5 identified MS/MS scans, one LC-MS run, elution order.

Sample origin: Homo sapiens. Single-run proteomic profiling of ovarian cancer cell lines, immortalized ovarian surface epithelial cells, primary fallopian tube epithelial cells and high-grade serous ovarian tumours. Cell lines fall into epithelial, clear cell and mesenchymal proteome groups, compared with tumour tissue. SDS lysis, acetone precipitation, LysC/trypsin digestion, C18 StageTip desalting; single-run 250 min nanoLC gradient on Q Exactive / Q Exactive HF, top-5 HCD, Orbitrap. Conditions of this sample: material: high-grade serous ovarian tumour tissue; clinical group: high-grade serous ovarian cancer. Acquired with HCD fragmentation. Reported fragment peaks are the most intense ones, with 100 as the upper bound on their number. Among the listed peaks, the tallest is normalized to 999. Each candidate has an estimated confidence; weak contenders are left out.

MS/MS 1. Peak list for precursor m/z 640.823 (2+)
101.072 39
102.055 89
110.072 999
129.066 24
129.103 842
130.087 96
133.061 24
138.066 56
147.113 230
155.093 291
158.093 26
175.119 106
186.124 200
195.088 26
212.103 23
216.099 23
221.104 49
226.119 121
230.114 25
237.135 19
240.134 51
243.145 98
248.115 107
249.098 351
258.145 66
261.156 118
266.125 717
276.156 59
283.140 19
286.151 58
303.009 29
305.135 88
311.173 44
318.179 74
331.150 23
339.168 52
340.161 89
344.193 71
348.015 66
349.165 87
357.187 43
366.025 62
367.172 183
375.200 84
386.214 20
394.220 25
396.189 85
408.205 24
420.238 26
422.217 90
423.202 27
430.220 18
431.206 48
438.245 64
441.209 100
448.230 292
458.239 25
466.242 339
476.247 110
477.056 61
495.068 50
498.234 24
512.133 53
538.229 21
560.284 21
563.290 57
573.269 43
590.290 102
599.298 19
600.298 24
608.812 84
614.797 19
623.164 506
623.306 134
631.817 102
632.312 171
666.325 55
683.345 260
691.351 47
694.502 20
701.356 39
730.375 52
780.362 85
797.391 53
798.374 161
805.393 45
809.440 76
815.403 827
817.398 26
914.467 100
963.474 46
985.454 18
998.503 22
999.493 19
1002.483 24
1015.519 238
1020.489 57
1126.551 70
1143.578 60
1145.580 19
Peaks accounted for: 101.072: imm(Q), 110.072: imm(H), 133.061: y1+, 186.124: internal-GK, 212.103: internal-QT-H2O, 216.099: internal-NT, 226.119: internal-PQ, 230.114: internal-QT, 243.145: y2-H2O+, 248.115: b2-H2O+, 249.098: b2-NH3+, 261.156: y2+, 266.125: b2+, 318.179: y3+, 340.161: internal-PQN, 344.193: internal-TGGK, 349.165: b3-H2O+, 357.187: y4-H2O+, 367.172: b3+, 375.200: y4+, 408.205: y8++, 438.245: a4+, 441.209: internal-PQNT, 448.230: b4-H2O+, 458.239: y5-H2O+, 466.242: b4+, 476.247: y5+, 498.234: internal-PQNTG, 563.290: b5+, 573.269: y6-NH3+, 590.290: y6+, 631.817: precursor-H2O++, 632.312: precursor-NH3++, 691.351: b6+, 797.391: y8-H2O+, 798.374: y8-NH3+, 805.393: b7+, 815.403: y8+, 914.467: y9+, 963.474: b9+, 1002.483: b10-H2O+, 1015.519: y10+, 1020.489: b10+, 1126.551: y11-NH3+, 1143.578: y11+
Ranking:
#1 HQTVPQNTGGKN | confident, 99%

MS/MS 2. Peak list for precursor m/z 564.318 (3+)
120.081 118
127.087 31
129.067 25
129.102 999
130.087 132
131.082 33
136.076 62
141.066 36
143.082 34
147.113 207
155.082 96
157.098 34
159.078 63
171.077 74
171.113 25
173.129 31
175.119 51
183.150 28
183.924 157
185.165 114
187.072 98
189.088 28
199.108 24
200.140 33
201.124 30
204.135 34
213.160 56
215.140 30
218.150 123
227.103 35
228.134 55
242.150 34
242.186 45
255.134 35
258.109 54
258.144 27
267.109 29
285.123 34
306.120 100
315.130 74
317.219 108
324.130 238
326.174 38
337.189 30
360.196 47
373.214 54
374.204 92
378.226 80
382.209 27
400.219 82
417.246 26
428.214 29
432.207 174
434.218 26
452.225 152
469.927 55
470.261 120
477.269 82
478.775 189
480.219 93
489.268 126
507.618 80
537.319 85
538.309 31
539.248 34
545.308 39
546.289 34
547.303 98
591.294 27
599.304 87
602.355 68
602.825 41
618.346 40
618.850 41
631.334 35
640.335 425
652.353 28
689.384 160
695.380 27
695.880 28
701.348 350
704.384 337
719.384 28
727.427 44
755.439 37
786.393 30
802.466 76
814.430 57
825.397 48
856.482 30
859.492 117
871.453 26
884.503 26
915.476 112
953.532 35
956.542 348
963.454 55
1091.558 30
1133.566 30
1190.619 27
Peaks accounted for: 129.102: y1-H2O+, 130.087: y1-NH3+, 147.113: y1+, 171.113: b1+, 200.140: y2-H2O+, 201.124: y2-NH3+, 218.150: y2+, 258.144: internal-GLS, 306.120: internal-GEH-H2O, 317.219: y3+, 324.130: internal-GEH, 452.225: internal-KGEH, 469.927: y14+++, 470.261: y10-NH3++, 478.775: y10++, 489.268: y5+, 507.618: y15+++, 545.308: b10++, 547.303: y11++, 602.355: y6+, 602.825: y12-H2O++, 631.334: y13-H2O++, 640.335: y13++, 689.384: y7+, 695.380: y14-H2O++, 695.880: y14-H2O++ iso1, 704.384: y14++, 802.466: y8+, 859.492: y9+, 956.542: y10+
Ranking:
#1 (+42.01)-KIKGEHPGLSIGDVAK | fairly confident, 90%

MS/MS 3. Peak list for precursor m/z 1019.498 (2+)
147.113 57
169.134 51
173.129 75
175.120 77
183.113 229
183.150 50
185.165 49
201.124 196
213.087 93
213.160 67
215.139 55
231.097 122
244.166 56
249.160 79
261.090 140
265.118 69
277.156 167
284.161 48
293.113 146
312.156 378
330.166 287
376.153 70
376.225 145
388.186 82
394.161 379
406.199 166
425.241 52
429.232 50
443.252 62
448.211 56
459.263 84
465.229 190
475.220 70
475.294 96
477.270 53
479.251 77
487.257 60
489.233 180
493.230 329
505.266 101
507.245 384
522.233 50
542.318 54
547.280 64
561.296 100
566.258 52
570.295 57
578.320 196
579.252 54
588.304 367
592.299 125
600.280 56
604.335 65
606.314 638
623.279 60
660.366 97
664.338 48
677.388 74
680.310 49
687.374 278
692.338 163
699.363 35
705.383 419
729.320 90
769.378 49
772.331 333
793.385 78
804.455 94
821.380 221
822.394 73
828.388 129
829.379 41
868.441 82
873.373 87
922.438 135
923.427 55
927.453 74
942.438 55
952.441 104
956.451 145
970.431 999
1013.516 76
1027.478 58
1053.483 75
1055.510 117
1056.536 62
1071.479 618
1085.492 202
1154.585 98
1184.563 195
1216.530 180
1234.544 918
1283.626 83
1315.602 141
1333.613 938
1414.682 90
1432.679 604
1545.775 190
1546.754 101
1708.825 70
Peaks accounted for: 173.129: a2+, 183.113: b2-H2O+, 185.165: internal-LV-CO, 201.124: b2+, 213.087: internal-TE-H2O, 213.160: internal-LV, 231.097: internal-TE, 249.160: internal-YL-CO, 261.090: y2-H2O+, 265.118: internal-YT, 277.156: internal-YL, 293.113: internal-EY, 312.156: b3-H2O+, 330.166: b3+, 376.153: internal-TEY-H2O, 376.225: internal-YLV, 388.186: internal-EYL-H2O, 394.161: internal-TEY, 406.199: internal-EYL, 475.220: b4-H2O+, 475.294: internal-YLVV, 493.230: b4+, 505.266: internal-EYLV, 507.245: internal-TEYL, 522.233: internal-PTHEG, 578.320: a5+, 579.252: internal-PTHEGG, 588.304: b5-H2O+, 606.314: b5+, 677.388: a6+, 687.374: b6-H2O+, 705.383: b6+, 772.331: y7+, 804.455: b7+, 873.373: y8+, 970.431: y9+, 1071.479: y10+, 1216.530: y11-H2O+, 1234.544: y11+, 1315.602: y12-H2O+, 1333.613: y12+, 1432.679: y13+, 1545.775: y14+, 1708.825: y15+
Ranking:
#1 VTEYLVVYTPTHEGGLEM | confident, 99%

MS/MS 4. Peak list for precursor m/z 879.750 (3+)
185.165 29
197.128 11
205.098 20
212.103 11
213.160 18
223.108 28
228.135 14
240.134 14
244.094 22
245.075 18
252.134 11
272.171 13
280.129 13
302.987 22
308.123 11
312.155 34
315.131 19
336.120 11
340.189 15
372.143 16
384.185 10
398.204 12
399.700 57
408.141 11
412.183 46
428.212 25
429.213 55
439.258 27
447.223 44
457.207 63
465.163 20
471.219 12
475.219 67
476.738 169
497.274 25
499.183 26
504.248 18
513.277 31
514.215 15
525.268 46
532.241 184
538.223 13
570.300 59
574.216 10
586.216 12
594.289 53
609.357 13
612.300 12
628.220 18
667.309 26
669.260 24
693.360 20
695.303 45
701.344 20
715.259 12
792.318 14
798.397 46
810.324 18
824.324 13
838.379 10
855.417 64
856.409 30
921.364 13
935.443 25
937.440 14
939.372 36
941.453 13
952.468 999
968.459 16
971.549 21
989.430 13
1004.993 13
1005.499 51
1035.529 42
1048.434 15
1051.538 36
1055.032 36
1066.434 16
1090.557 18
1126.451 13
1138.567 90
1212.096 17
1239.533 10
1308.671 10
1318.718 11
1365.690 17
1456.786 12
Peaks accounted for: 197.128: internal-VP, 228.135: internal-GGI, 245.075: internal-DE, 252.134: internal-PGP, 272.171: y2+, 308.123: internal-SYG, 312.155: b3-NH3+, 336.120: internal-GYD, 399.700: y8++, 408.141: internal-YDE, 428.212: y9++, 465.163: internal-GYDE, 475.219: b4-NH3+, 476.738: y10++, 499.183: internal-YGYD, 513.277: y5+, 532.241: b5-NH3+, 570.300: y6+, 695.303: b6-NH3+, 701.344: y7+, 798.397: y8+, 810.324: b7-NH3+, 838.379: y9-NH3+, 855.417: y9+, 935.443: y10-NH3+, 939.372: b8-NH3+, 952.468: y10+, 1051.538: y11+, 1138.567: y12+, 1308.671: y14+, 1365.690: y15+
Ranking:
#1 QLSYGYDEKSTGGISVPGPMGPSGPR | fairly confident, 90%

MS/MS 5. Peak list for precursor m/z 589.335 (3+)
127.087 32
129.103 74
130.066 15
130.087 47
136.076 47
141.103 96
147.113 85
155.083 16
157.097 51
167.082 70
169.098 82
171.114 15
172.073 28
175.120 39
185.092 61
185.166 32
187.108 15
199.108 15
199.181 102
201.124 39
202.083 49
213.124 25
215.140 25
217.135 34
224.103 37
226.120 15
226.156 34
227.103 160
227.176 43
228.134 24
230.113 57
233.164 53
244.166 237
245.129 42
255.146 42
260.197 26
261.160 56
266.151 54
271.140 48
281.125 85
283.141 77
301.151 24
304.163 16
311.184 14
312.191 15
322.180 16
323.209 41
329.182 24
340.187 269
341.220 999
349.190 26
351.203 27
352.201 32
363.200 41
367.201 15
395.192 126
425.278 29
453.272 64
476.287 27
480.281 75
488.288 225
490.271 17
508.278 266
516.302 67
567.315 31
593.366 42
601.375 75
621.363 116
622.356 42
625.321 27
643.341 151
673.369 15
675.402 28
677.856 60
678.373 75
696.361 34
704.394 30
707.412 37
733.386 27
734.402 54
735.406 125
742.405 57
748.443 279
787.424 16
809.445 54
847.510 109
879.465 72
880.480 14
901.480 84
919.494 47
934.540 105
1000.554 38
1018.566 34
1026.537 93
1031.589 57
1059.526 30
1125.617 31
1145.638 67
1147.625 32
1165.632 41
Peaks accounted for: 127.087: internal-GP-CO, 129.103: y1-H2O+, 130.087: y1-NH3+, 141.103: a2+, 147.113: y1+, 155.083: internal-GP, 157.097: internal-PS-CO, 167.082: internal-PS-H2O, 169.098: b2+, 171.114: y3++, 185.092: internal-PS, 187.108: internal-SV, 199.108: internal-PE-CO, 199.181: internal-LL-CO, 217.135: internal-FP-CO, 226.156: y2-H2O+, 227.103: internal-PE, 227.176: internal-LL, 228.134: internal-LGG, 233.164: internal-FL-CO, 244.166: y2+, 245.129: internal-FP, 261.160: internal-FL, 266.151: b3+, 322.180: internal-PEL-H2O, 323.209: y3-H2O+, 340.187: internal-PEL, 341.220: y3+, 367.201: a4+, 395.192: b4+, 453.272: internal-PELL, 480.281: a5+, 488.288: y4+, 490.271: b5-H2O+, 508.278: b5+, 516.302: y9++, 567.315: internal-PELLGG, 593.366: a6+, 601.375: y5+, 621.363: b6+, 707.412: a8+, 735.406: b8+, 748.443: y6+, 847.510: y7+, 901.480: b10-H2O+, 919.494: b10+, 934.540: y8+, 1000.554: b11-H2O+, 1018.566: b11+, 1031.589: y9+, 1145.638: y11+, 1147.625: b12-H2O+, 1165.632: b12+
Ranking:
#1 PAPELLGGPSVFLFPPK | confident, 99%